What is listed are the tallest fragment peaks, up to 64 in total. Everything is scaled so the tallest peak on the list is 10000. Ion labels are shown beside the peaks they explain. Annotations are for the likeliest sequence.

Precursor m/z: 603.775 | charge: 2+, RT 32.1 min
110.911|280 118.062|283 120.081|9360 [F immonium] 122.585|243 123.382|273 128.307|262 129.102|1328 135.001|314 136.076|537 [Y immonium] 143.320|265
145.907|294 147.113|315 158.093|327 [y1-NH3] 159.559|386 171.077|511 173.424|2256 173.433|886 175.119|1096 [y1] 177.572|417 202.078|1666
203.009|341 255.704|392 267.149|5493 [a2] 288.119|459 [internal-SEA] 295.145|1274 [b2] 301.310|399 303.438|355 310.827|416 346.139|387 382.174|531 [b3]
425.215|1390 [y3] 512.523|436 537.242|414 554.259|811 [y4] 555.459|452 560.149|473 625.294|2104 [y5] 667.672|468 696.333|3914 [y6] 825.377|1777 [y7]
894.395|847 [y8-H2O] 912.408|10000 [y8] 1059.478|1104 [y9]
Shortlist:
#1 FFSEAAEYSR, 99%
Theoretical neutral mass: 1205.5353 Da | Cleavages seen: 8 of 9 | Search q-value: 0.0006 | Observed mass: 1205.535 Da

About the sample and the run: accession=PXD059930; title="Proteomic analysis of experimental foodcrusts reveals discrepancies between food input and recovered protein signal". Digestion of the proteins employed trypsin. Fragment spectra were generated by HCD and measured on Orbitrap Fusion.